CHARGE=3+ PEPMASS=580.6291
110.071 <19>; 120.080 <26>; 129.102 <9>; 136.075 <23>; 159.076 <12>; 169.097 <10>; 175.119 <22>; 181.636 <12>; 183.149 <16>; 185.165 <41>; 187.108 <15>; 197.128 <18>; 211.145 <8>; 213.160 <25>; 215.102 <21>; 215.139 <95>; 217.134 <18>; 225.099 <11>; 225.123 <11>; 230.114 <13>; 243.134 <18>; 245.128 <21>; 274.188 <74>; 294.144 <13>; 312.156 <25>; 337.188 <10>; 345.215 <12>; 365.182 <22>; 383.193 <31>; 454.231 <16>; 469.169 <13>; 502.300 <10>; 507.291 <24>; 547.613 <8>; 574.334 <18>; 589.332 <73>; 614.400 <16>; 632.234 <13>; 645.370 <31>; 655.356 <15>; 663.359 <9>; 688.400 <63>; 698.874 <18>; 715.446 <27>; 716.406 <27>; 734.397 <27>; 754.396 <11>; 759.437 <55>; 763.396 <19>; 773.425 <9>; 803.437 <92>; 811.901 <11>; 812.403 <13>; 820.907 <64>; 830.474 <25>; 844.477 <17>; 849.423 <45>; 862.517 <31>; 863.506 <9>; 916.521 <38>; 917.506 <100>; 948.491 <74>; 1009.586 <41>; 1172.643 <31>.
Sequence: VDESHYFFTLRPTK (prob. 0.99)
Theoretical neutral mass: 1738.8679 Da
Bond coverage: 10 of 13
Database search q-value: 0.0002
Observed mass: 1738.865 Da
Order not shown by the fragments: L10-R11, P12-K14
Annotated peaks:
110.071 <19> = Imm-H; 120.080 <26> = Imm-F; 129.102 <9> = y1-H2O; 136.075 <23> = Imm-Y; 159.076 <12> = unknown; 169.097 <10> = unknown; 175.119 <22> = unknown; 181.636 <12> = unknown; 183.149 <16> = unknown; 185.165 <41> = unknown; 187.108 <15> = a2; 197.128 <18> = unknown; 211.145 <8> = unknown; 213.160 <25> = unknown; 215.102 <21> = b2; 215.139 <95> = unknown; 217.134 <18> = unknown; 225.099 <11> = unknown; 225.123 <11> = unknown; 230.114 <13> = unknown; 243.134 <18> = unknown; 245.128 <21> = unknown; 274.188 <74> = unknown; 294.144 <13> = unknown; 312.156 <25> = unknown; 337.188 <10> = unknown; 345.215 <12> = y3; 365.182 <22> = unknown; 383.193 <31> = unknown; 454.231 <16> = unknown; 469.169 <13> = internal-DESH; 502.300 <10> = unknown; 507.291 <24> = unknown; 547.613 <8> = unknown; 574.334 <18> = unknown; 589.332 <73> = unknown; 614.400 <16> = y5; 632.234 <13> = unknown; 645.370 <31> = unknown; 655.356 <15> = y10^2; 663.359 <9> = unknown; 688.400 <63> = unknown; 698.874 <18> = y11^2; 715.446 <27> = y6; 716.406 <27> = unknown; 734.397 <27> = unknown; 754.396 <11> = y12-H2O^2; 759.437 <55> = unknown; 763.396 <19> = y12^2; 773.425 <9> = unknown; 803.437 <92> = unknown; 811.901 <11> = y13-H2O^2; 812.403 <13> = y13-NH3^2; 820.907 <64> = y13^2; 830.474 <25> = unknown; 844.477 <17> = unknown; 849.423 <45> = unknown; 862.517 <31> = y7; 863.506 <9> = unknown; 916.521 <38> = unknown; 917.506 <100> = unknown; 948.491 <74> = unknown; 1009.586 <41> = y8; 1172.643 <31> = y9.

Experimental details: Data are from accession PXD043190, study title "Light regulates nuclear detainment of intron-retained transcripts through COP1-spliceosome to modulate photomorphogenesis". The sample analysed here came from Arabidopsis thaliana. Recorded for this sample: genotype: DCS3 overexpression (HA tag); treatment: immunoprecipitation bait DCS3 (HA tag). The enzyme used for digestion was trypsin. Spectra were recorded on Orbitrap Fusion using HCD fragmentation.